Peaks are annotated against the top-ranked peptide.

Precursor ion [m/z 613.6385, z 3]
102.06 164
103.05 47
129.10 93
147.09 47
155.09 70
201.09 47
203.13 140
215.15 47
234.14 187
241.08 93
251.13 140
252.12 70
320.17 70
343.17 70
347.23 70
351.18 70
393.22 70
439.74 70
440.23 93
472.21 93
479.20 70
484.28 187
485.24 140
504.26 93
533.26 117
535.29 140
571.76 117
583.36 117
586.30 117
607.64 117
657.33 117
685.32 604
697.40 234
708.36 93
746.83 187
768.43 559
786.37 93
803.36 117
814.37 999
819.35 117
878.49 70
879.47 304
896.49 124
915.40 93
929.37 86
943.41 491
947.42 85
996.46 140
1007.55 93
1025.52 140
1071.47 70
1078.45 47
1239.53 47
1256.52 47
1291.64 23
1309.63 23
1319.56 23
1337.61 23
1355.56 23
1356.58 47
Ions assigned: {"234.14": "y4-NH3++", "343.17": "b6++", "347.23": "y3", "439.74": "y8-H2O++", "472.21": "b8++", "485.24": "b4", "504.26": "y9-H2O++", "571.76": "b10++", "583.36": "y5", "607.64": "precursor-H2O+++", "657.33": "a6", "685.32": "b6", "697.40": "y6", "768.43": "y7", "786.37": "a7", "814.37": "b7", "878.49": "y8-H2O", "879.47": "y8-NH3", "896.49": "y8", "943.41": "b8", "1025.52": "y9", "1071.47": "b9", "1239.53": "b11-NH3", "1337.61": "b12-H2O"}
Putative peptide: RQAEEAEEQANVHLSK
Chance of being right: 99%
Modifications: none
Calculated monoisotopic mass: 1837.8919 Da
Precursor mass error: +1.0 ppm
Explained intensity: 61%
Backbone bonds with an ion: 8 of 15
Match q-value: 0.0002
Neutral mass: 1837.894 Da
Order not shown by the fragments: R1-E4, E5-A6, V12-H13, L14-K16

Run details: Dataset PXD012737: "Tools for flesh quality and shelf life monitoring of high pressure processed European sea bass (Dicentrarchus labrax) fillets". The specimen is from Dicentrarchus labrax. The sample: run type: pooled QC. The protease used was trypsin. The instrument used was TripleTOF 5600.